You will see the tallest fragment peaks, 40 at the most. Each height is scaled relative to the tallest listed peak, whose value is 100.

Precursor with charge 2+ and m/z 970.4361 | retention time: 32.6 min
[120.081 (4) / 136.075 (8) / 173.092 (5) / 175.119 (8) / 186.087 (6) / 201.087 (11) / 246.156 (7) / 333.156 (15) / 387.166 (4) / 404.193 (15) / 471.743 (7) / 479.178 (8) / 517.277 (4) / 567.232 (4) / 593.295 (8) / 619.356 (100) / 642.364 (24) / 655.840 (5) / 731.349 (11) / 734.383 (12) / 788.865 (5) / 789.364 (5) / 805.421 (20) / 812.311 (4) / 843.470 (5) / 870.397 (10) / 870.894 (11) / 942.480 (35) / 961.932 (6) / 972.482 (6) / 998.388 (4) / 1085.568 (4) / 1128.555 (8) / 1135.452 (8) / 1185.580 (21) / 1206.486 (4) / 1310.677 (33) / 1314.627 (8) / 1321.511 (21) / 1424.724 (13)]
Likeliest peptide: AEYDFEGWHADPYIAR
Confidence: near certain
Elemental formula: C90H118N22O27; Monoisotopic mass: 1938.8537 Da; Error: +2.0 ppm; Share of listed intensity explained: 71%; Bond coverage: 12 of 15; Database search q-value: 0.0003; Source protein: Peptidase M1 membrane alanine aminopeptidase (Celly_1304, F0RH91); Peptide ends: one end was not made by the enzyme; Order not fixed by the main ion series: A1-E2, P12-I14
Annotated peaks:
[120.081 (4) "immonium F" / 136.075 (8) "immonium Y" / 173.092 (5) "a2" / 175.119 (8) "y1" / 186.087 (6) "unknown" / 201.087 (11) "b2" / 246.156 (7) "y2" / 333.156 (15) "unknown" / 387.166 (4) "unknown" / 404.193 (15) "unknown" / 471.743 (7) "y8++" / 479.178 (8) "b4" / 517.277 (4) "unknown" / 567.232 (4) "unknown" / 593.295 (8) "y10++" / 619.356 (100) "y5" / 642.364 (24) "unknown" / 655.840 (5) "unknown" / 731.349 (11) "y12++" / 734.383 (12) "y6" / 788.865 (5) "y13++" / 789.364 (5) "y13++ iso1" / 805.421 (20) "y7" / 812.311 (4) "b7" / 843.470 (5) "unknown" / 870.397 (10) "y14++" / 870.894 (11) "y14++ iso1" / 942.480 (35) "y8" / 961.932 (6) "unknown" / 972.482 (6) "unknown" / 998.388 (4) "b8" / 1085.568 (4) "unknown" / 1128.555 (8) "y9" / 1135.452 (8) "b9" / 1185.580 (21) "y10" / 1206.486 (4) "b10" / 1310.677 (33) "unknown" / 1314.627 (8) "y11" / 1321.511 (21) "b11" / 1424.724 (13) "unknown"]

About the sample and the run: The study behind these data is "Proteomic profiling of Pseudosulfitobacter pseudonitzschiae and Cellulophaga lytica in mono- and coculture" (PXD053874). Species in the dataset: Cellulophaga lytica and Pseudosulfitobacter pseudonitzschiae. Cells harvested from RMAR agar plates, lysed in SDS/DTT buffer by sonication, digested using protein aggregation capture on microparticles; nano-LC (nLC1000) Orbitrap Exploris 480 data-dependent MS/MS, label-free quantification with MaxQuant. Digest: trypsin. The spectra come from Orbitrap Exploris 480, and fragmentation was by HCD.